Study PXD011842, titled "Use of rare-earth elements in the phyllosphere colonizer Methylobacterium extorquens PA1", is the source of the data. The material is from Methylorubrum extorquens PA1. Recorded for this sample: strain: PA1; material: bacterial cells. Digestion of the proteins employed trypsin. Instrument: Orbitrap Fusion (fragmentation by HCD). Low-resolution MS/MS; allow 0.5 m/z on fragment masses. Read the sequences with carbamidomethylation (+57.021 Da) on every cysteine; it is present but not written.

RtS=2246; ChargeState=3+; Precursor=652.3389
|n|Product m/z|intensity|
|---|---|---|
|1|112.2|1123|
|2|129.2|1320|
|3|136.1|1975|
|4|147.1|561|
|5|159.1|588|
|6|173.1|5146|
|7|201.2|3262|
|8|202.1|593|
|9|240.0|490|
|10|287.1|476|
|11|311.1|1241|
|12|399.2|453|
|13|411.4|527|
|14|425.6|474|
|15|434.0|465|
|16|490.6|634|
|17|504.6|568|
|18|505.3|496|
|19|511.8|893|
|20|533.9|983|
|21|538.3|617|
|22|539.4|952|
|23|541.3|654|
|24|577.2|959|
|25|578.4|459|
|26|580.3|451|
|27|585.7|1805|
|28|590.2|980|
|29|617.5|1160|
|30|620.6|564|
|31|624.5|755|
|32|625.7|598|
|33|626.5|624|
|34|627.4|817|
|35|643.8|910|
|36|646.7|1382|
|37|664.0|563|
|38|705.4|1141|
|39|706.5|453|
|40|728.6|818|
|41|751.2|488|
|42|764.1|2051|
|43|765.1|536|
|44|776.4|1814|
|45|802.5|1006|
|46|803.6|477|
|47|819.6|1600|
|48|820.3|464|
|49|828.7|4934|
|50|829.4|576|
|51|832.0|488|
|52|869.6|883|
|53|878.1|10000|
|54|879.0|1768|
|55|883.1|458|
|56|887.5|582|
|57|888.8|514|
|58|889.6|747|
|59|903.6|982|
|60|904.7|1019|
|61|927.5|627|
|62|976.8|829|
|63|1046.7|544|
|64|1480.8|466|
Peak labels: y17++ 878.1 | a2 173.1 | y16++ 828.7 | b2 201.2 | y15++ 764.1 | y8 776.4 | y12++ or y17+++ 585.7 | y16-H2O++ 819.6 | precursor-H2O+++ 646.7 | y1-H2O 129.2 | y7 705.4 | b10++ 533.9 | b11++ 590.2 | y12-H2O++ or y12-NH3++ 577.2 | b17++ 869.6 | y10 976.8 | y14++ 728.6 | y9 889.6 | b9++ 490.6 | y18++ 927.5 | y13++ 664.0 | y1 147.1 | b4-H2O 411.4 | b16-H2O++ 832.0 | y7 isotope 706.5
Best candidate: TVVEAERGHSLAMAVEGAK
Probability correct: 0.99
Modifications: none
Theoretical neutral mass: 1953.9942 Da
Bond coverage: 12 of 18
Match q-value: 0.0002
Observed mass: 1953.995 Da
Stretches of unproven order: R7-H9, M13-G17